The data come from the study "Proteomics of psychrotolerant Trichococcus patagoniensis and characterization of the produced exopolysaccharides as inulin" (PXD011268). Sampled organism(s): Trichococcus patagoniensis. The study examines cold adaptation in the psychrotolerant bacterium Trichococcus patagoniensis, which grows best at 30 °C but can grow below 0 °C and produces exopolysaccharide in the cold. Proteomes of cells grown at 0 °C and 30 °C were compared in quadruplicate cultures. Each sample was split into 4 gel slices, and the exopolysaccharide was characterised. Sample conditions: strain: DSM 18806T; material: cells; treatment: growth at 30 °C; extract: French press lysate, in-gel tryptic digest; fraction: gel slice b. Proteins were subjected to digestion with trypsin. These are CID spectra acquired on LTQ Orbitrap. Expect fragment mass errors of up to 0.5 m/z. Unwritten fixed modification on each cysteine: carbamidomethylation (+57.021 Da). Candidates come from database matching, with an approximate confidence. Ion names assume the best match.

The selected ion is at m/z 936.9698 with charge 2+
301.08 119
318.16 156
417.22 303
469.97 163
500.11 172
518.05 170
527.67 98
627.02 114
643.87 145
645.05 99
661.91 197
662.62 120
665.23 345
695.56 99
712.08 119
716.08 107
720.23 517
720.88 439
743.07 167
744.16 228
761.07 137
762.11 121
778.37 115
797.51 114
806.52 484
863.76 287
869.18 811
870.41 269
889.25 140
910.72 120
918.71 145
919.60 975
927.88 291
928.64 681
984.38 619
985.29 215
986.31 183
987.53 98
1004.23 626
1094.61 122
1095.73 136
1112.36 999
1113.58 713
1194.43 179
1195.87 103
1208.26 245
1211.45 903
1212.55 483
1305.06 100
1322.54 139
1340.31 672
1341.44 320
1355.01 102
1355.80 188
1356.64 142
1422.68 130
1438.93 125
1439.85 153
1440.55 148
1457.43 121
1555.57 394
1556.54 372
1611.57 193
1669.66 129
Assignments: 318.16 y3 +NGK, 417.22 y4 +V, 518.05 y5 +T, 665.23 y6 +F, 869.18 y8 +GF, 984.38 y9 +D, 1112.36 y10 +K, 1211.45 y11 +V, 1340.31 y12 +E, 720.23 y13^2 +V, 1611.57 y15 +GD, 806.52 y15^2, 761.07 b7, 889.25 b8 +K, 1004.23 b9 +D, 1208.26 b11 +GF, 1555.57 b14 +FTV, 1669.66 b15 +N, 500.11 y5-H2O, 1194.43 y11-NH3, 1322.54 y12-H2O, 643.87 b6-H2O, 743.07 b7-H2O, 744.16 b7-NH3, 301.08 b3-H2O or y3-NH3, 661.91 b6 or y12-H2O^2, 778.37 b14^2 or y14^2, 863.76 b16^2 or y16^2, 927.88 p-H2O^2, 928.64 p-NH3^2, 985.29 y9 M+1, 1212.55 y11 M+1, 1341.44 y12 M+1, 1556.54 b14 M+1
Candidate: FNGDVEVKDGFFTVNGK
Certainty: near certain, 99%
PTMs: none | Molecular formula: C85H125N21O27 | Intensity explained: 68% | Cleavages seen: 12 of 16 | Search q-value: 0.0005 | Precursor neutral mass: 1871.925 Da